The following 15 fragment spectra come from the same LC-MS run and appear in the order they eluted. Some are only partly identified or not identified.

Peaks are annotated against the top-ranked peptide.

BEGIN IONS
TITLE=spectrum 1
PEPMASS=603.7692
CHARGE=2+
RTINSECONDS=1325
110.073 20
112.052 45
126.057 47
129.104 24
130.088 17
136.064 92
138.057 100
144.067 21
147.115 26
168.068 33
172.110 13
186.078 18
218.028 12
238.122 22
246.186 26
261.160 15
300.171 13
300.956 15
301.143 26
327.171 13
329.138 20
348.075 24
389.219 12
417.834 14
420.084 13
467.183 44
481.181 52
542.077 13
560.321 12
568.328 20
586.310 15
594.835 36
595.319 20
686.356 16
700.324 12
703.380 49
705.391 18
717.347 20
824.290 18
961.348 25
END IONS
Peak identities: y1 at 147.115 | y2 at 246.186 | y6 at 568.328 | y7 at 705.391 | b8 at 824.290 | b9 at 961.348 | b9^2 at 481.181 | y1-H2O at 129.104 | y1-NH3 at 130.088 | immonium H at 110.073
Shortlist:
1. C[Pyro-carbamidomethyl]PTC[Carbamidomethyl]HGAGHVK - 0.70
2. another sequence or form - 0.30
Precursor neutral mass: 1205.524 Da

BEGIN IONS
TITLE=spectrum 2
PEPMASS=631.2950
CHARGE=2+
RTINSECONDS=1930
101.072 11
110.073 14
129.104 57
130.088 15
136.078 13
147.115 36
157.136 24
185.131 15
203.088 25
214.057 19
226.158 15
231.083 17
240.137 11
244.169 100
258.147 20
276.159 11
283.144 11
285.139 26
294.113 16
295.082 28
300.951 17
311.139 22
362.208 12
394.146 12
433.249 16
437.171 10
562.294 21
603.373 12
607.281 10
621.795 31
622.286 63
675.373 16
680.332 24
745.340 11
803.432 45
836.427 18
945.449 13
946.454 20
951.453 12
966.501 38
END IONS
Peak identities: y1 at 147.115 | y2 at 244.169 | y6 at 680.332 | y8 at 836.427 | y9 at 951.453 | b3 at 311.139 | y1-H2O at 129.104 | y1-NH3 at 130.088 | y2-H2O at 226.158 | b3-NH3 at 294.113 | a3 at 283.144 | precursor-H2O^2 at 622.286 | int(YSAD) at 437.171 | immonium Y at 136.078
Shortlist:
1. N[Ammonia-loss]NVDGVYSADPK - 0.20
2. NN[Ammonia-loss]VDGVYSADPK - 0.20
3. another sequence or form - 0.60
Too few site-determining ions to place the modification firmly.
Precursor neutral mass: 1260.575 Da

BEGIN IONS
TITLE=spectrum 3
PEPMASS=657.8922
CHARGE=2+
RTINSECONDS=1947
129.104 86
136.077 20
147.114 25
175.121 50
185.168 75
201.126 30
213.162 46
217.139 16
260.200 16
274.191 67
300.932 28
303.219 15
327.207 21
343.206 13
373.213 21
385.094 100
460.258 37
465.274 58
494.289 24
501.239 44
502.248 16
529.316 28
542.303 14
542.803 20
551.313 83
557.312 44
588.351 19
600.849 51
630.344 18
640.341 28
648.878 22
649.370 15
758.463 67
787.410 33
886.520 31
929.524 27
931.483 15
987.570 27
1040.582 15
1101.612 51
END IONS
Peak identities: y1 at 175.121 | y2 at 274.191 | y4 at 460.258 | y5 at 588.351 | y7 at 758.463 | y8 at 886.520 | y9 at 987.570 | y9^2 at 494.289 | y10 at 1101.612 | y10^2 at 551.313 | y11^2 at 600.849 | b2 at 213.162 | b3 at 327.207 | b10 at 1040.582 | y10-H2O^2 at 542.303 | y10-NH3^2 at 542.803 | a2 at 185.168 | precursor-NH3^2 at 648.878
Shortlist:
1. IVNTQGLKGEVR selected as M+1 - 0.99
Modified residues: none; Chemical formula: C56H100N18O18; Share of listed intensity explained: 51%; Precursor neutral mass: 1313.770 Da (M+1 peak)

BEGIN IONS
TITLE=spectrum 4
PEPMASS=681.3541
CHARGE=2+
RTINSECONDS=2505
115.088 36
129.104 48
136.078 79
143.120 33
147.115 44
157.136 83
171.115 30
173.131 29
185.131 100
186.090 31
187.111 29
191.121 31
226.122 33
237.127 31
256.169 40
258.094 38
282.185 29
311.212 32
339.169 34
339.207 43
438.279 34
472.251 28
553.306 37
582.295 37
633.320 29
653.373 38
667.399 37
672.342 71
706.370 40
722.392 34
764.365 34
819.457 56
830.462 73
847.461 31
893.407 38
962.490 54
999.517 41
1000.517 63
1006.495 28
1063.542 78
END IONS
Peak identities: y5 at 667.399 | y6 at 830.462 | precursor-NH3^2 at 672.342 | immonium Y at 136.078
Shortlist:
1. TSDQVYHELLR selected as M+1 - 0.45
2. another sequence or form - 0.55
Precursor neutral mass: 1360.694 Da (M+1 peak)

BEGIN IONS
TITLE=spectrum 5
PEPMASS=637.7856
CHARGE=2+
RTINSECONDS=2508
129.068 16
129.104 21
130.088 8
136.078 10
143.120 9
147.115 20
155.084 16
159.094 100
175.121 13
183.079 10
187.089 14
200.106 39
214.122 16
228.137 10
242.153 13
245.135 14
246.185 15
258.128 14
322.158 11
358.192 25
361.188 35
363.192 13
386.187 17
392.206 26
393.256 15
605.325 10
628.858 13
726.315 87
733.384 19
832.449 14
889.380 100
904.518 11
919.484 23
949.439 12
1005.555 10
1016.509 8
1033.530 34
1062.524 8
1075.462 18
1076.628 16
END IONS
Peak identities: y1 at 175.121 | y3 at 361.188 | y6 at 726.315 | y7 at 889.380 | y8 at 1075.462 | b2 at 129.068 | b3 at 200.106 | b4 at 386.187 | a4 at 358.192 | int(AW) at 258.128 | immonium Y at 136.078 | immonium W at 159.094
Shortlist:
1. AGAWYSYN[Deamidated]GER - 0.95
Modified residues: deamidation on N8; Chemical formula: C57H75N15O19; Share of listed intensity explained: 54%; Precursor neutral mass: 1273.557 Da

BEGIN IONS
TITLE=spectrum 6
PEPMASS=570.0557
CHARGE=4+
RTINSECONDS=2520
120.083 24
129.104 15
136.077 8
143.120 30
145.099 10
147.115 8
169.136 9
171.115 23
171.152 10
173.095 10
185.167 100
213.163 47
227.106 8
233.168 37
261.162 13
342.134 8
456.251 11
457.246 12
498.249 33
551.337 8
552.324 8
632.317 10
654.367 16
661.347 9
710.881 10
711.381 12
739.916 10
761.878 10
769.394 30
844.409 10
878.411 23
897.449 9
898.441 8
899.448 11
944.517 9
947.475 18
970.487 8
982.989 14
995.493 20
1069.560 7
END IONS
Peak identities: y1 at 147.115 | y5 at 654.367 | y6 at 769.394 | y7 at 898.441 | y8 at 995.493 | y8^2 at 498.249 | y12^2 at 761.878 | y16^2 at 947.475 | y17^2 at 982.989 | b2 at 213.163 | y1-H2O at 129.104 | b17-NH3^2 at 897.449 | a2 at 185.167 | int(VA-CO) at 143.120 | int(AT-CO) at 145.099 | int(VA) at 171.115 | int(AT) at 173.095 | int(PE) at 227.106 | int(PED) at 342.134 | immonium Y at 136.077 | y7 13C at 899.448
Shortlist:
1. LVVATGNVHYLNPEDSTYRK selected as M+1 - 0.90
Modified residues: none; Chemical formula: C101H158N28O32; Share of listed intensity explained: 64%; Precursor neutral mass: 2276.194 Da (M+1 peak)

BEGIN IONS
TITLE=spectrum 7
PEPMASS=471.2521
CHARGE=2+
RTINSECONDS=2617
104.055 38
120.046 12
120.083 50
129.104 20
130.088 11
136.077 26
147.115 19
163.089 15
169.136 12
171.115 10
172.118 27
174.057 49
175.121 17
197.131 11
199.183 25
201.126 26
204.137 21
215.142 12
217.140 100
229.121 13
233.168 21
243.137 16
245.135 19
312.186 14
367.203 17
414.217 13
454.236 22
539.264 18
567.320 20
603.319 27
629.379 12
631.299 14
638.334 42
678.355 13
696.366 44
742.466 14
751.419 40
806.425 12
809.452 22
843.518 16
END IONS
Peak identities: y1 at 147.115 | y2 at 204.137 | y3 at 367.203 | y4 at 454.236 | y5 at 567.320 | y6 at 696.366 | y7 at 809.452 | b2 at 245.135 | y1-H2O at 129.104 | y1-NH3 at 130.088 | y6-H2O at 678.355 | a2 at 217.140 | immonium M at 104.055 | immonium Y at 136.077
Shortlist:
1. MLELSYGK selected as M+1 - 0.99
Modified residues: none; Chemical formula: C42H69N9O13S; Share of listed intensity explained: 42%; Precursor neutral mass: 940.490 Da (M+1 peak)

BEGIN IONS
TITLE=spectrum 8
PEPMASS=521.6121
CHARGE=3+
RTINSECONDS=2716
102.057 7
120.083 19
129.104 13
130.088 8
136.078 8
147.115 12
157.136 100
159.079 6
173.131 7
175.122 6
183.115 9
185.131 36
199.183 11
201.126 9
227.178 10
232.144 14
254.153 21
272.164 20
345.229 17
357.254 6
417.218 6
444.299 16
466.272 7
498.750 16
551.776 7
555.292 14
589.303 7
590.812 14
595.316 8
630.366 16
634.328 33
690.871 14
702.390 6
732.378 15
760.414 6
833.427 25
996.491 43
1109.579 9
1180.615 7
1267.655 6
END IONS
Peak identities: no assignments
Shortlist: no reliable match
Precursor neutral mass: 1561.814 Da

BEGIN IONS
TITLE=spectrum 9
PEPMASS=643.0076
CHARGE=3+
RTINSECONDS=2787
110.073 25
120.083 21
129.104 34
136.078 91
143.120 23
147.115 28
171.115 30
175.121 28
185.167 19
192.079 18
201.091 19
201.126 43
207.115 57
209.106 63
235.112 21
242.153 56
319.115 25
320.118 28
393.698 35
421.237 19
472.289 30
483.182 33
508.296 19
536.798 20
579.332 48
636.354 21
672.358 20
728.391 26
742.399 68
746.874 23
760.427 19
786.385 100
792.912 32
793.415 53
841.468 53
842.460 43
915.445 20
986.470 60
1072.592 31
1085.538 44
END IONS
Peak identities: y1 at 147.115 | y6 at 786.385 | y6^2 at 393.698 | y8 at 986.470 | y9 at 1085.538 | b2 at 209.106 | b5 at 508.296 | b6 at 579.332 | b7 at 742.399 | b8 at 841.468 | b8^2 at 421.237 | y1-H2O at 129.104 | int(VA-CO) at 143.120 | int(VA) at 171.115 | int(AE) at 201.091 | int(SL) at 201.126 | int(AY-CO) at 207.115 | int(AY) at 235.112 | immonium H at 110.073 | immonium F at 120.083 | immonium Y at 136.078
Shortlist:
1. AHSLVAYVVAEPHEFEK selected as M+1 - 0.99
Modified residues: none; Chemical formula: C89H132N22O26; Share of listed intensity explained: 62%; Precursor neutral mass: 1926.001 Da (M+1 peak)

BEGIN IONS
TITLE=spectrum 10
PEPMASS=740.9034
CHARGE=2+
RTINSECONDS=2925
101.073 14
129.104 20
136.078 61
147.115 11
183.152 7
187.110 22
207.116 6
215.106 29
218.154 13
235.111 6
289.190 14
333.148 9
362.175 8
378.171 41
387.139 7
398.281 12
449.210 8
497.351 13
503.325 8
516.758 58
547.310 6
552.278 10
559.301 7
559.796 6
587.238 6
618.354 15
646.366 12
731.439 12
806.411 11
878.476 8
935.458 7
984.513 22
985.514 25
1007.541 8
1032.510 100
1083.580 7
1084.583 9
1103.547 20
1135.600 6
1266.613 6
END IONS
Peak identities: y1 at 147.115 | b8 at 935.458 | immonium Y at 136.078
Shortlist:
1. IYGYNNLPSTLPK selected as M+1 - 0.15
2. IYGYNN[Deamidated]LPSTLPK - 0.05
3. KMAVGVISGYEAQK - 0.05
4. IYGYN[Deamidated]NLPSTLPK - 0.05
5. another sequence or form - 0.70
Precursor neutral mass: 1479.792 Da (M+1 peak)

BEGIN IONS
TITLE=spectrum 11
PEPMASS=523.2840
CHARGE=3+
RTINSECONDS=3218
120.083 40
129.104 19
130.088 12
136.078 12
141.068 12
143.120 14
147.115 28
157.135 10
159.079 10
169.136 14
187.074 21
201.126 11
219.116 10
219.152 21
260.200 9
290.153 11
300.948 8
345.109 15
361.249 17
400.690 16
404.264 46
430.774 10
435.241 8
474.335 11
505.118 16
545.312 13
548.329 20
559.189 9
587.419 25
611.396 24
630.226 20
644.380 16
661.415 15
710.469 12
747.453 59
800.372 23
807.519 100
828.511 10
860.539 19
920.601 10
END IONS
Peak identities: y1 at 147.115 | y2 at 260.200 | y5 at 611.396 | y6 at 710.469 | y7 at 807.519 | y7^2 at 404.264 | y8 at 920.601 | b2 at 187.074 | y1-H2O at 129.104 | y1-NH3 at 130.088 | b7-H2O at 630.226 | a2 at 159.079 | int(N[Deamidated]GGD) at 345.109 | int(PVTH) at 435.241 | int(PVTHL) at 548.329 | int(PVTHLL) at 661.415
Shortlist:
1. AN[Deamidated]GGDMTLPVTHLLK - 0.95
Modified residues: deamidation on N2; Chemical formula: C68H114N18O22S; Share of listed intensity explained: 47%; Precursor neutral mass: 1566.830 Da

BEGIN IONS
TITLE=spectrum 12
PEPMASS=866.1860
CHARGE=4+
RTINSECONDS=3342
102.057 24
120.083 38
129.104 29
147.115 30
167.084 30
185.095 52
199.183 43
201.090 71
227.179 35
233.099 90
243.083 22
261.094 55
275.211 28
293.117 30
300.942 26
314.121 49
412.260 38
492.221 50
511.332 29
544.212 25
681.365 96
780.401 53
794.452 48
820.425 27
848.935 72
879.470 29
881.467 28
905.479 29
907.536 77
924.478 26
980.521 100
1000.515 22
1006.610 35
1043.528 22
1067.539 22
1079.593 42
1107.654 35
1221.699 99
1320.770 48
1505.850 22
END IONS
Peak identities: y1 at 147.115 | y2 at 275.211 | y7 at 780.401 | y8 at 879.470 | y9 at 980.521 | y10 at 1079.593 | y16^2 at 820.425 | y17^2 at 848.935 | y18^2 at 905.479 | y20^2 at 1043.528 | y28^3 at 1000.515 | b2 at 261.094 | y1-H2O at 129.104 | b2-H2O at 243.083 | b3-H2O at 314.121 | b5-H2O at 544.212 | a1 at 102.057 | a2 at 233.099 | int(AE) at 201.090 | immonium F at 120.083
Shortlist:
1. EMAETQEALNEKEFIGSASSDLVTVTMTGDKK selected as M+2 - 0.85
2. another sequence or form - 0.15
Modified residues: none; Chemical formula: C145H239N37O56S2; Share of listed intensity explained: 50%; Precursor neutral mass: 3460.715 Da (M+2 peak)

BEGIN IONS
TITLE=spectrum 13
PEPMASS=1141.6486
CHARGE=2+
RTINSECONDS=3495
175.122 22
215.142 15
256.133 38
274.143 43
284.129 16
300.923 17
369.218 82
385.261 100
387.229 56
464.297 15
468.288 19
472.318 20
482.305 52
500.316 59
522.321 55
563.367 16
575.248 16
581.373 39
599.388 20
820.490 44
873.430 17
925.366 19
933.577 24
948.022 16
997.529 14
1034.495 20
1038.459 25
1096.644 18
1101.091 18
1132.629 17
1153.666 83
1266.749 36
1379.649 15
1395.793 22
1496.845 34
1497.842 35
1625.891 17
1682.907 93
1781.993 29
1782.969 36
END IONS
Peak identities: y1 at 175.122 | y3 at 385.261 | y4 at 522.321 | y7 at 820.490 | y8 at 933.577 | y9 at 1096.644 | y10 at 1153.666 | y11 at 1266.749 | y12 at 1395.793 | y13 at 1496.845 | y14 at 1625.891 | y15 at 1682.907 | y16 at 1781.993 | b3 at 274.143 | b4 at 387.229 | b5 at 500.316 | b6 at 599.388 | b3-H2O at 256.133 | b4-H2O at 369.218 | b5-H2O at 482.305 | b6-H2O at 581.373 | a5 at 472.318 | precursor-NH3^2 at 1132.629 | int(TI) at 215.142 | y13 13C at 1497.842
Shortlist:
1. TATILVGETEIGYLGQIHPLR selected as M+1 - 0.99
Modified residues: none; Chemical formula: C103H169N27O31; Share of listed intensity explained: 79%; Precursor neutral mass: 2281.283 Da (M+1 peak)

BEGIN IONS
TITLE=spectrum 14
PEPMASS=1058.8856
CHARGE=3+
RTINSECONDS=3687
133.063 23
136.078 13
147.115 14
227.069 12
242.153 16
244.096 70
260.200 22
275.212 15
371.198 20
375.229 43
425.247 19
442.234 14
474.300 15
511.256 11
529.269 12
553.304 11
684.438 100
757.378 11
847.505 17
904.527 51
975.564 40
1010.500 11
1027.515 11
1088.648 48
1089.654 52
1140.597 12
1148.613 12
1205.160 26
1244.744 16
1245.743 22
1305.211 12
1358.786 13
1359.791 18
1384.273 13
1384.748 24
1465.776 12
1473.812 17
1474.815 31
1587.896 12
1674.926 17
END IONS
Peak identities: y1 at 147.115 | y2 at 275.212 | y20^2 at 1148.613 | y21^2 at 1205.160 | y23^2 at 1305.211 | y26^2 at 1465.776 | b2 at 244.096 | b2-NH3 at 227.069 | immonium Y at 136.078
Shortlist:
1. DQYGTTVLQTMLLSNVLEDQYGSKVDKK selected as M+1 - 0.60
2. another sequence or form - 0.40
Precursor neutral mass: 3173.635 Da (M+1 peak)

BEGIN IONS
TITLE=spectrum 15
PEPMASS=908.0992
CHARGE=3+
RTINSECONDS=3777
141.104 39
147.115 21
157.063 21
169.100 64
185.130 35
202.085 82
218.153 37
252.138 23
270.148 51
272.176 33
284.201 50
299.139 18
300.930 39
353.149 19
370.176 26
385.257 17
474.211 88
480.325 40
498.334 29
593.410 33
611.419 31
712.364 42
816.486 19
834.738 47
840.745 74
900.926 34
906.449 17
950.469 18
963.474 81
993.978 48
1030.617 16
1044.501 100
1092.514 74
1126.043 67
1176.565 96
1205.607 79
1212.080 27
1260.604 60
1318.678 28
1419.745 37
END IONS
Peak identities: y1 at 147.115 | y2 at 218.153 | y12^2 at 712.364 | y15^2 at 900.926 | y16^2 at 950.469 | y17^2 at 993.978 | y18^2 at 1044.501 | y19^2 at 1126.043 | y20^2 at 1176.565 | y21^2 at 1212.080 | y22^2 at 1260.604 | y22^3 at 840.745 | b2 at 202.085 | b3 at 299.139 | b4 at 370.176 | b4-NH3 at 353.149 | int(PAT-H2O) at 252.138 | int(PAT) at 270.148
Shortlist:
1. SNPATYTSVFDDMRDLFAQTNEAK selected as M+1 - 0.90
Modified residues: none; Chemical formula: C117H177N31O42S; Share of listed intensity explained: 48%; Precursor neutral mass: 2721.276 Da (M+1 peak)

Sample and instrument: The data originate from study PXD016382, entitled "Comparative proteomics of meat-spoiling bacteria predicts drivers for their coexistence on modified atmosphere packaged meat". Recorded for this sample: material: bacterial cells; medium: meat simulation medium; time: exponential growth phase. The peptides result from digestion with trypsin. Acquired on Q Exactive HF-X with HCD.